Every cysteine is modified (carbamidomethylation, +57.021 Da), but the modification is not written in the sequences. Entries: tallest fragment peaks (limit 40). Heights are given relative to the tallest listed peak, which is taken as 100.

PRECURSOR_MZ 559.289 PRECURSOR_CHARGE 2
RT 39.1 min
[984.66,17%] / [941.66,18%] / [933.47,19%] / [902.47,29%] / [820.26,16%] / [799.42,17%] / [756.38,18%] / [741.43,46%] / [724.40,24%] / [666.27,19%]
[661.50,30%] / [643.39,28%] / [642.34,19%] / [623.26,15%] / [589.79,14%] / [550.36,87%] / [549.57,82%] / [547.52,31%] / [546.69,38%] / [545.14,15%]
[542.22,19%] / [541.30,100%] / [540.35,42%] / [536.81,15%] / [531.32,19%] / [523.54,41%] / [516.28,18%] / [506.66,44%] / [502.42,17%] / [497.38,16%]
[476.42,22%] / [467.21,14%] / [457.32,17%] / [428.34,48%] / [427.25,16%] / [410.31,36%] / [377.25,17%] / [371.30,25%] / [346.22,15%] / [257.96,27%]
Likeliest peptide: TELINAVAEAS
ID confidence: 0.99
Modifications: none
Chemical formula: C47H80N12O19
Matched intensity: 27%
Cleavages seen: 4 of 10
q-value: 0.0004
Source protein: DNA-binding protein HU 1 (hbs, P08821)
Residues: 4-14
Observed mass: 1116.563 Da
Residues the ladder does not order: T1-I4, N5-A6, A8-E9, A10-S11
Interpreted peaks: y4 377.25 | b4 457.32 | y5 476.42 | parent-H2O 2+ 550.36 | b6 642.34 | y7-H2O 643.39 | y7 661.50 | b7-NH3 724.40 | b7 741.43 | b9 941.66

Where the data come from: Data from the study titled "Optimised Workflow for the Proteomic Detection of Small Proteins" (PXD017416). The sample was obtained from Bacillus subtilis subsp. subtilis str. 168. The sample: strain: 168 trp+; material: cells (intracellular proteins); extract: Lys-C digest; method: LTQ Orbitrap Elite, CID. Note that fragmentation was by CID. Fragment tolerance: 0.5 m/z.